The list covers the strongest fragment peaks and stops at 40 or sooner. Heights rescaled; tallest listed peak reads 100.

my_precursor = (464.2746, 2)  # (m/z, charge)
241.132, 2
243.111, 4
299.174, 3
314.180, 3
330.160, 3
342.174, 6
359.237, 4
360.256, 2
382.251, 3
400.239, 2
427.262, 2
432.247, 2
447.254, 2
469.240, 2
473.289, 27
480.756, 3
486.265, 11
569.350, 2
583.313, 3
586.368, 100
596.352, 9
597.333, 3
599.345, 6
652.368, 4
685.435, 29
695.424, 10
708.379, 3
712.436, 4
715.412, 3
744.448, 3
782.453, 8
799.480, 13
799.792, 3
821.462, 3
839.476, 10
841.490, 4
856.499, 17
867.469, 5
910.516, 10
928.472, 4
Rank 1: AGNVLNALR - 99%
Calculated monoisotopic mass: 926.5298 Da; Precursor error: +5.3 ppm; Bond coverage: 6 of 8; Measured neutral mass: 926.535 Da; Stretches of unproven order: A7-R9
Fragment annotation: y3+ +ALR at 359.237, y4+ +N at 473.289, y5+ +L at 586.368, y6+ +V at 685.435, y7+ +N at 799.480, y7++ at 400.239, y8+ +G at 856.499, b3+ +AGN at 243.111, b4+ +V at 342.174, y5-NH3+ at 569.350, y7-NH3+ at 782.453, y8-NH3+ at 839.476, a4+ at 314.180

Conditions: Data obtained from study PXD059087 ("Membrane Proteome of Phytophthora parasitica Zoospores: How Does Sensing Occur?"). Organism of origin: Phytophthora nicotianae. Conditions of this sample: material: zoospore cell body membrane fraction; time: zoospore stage; medium: V8 liquid medium, then 2% water agar for 7 days, zoospores released in water; extract: membrane-enriched (Mem-PER), SDS-PAGE gel band in-gel tryptic digest. Proteins were cut into peptides with trypsin. The experiment used timsTOF Pro as its mass spectrometer.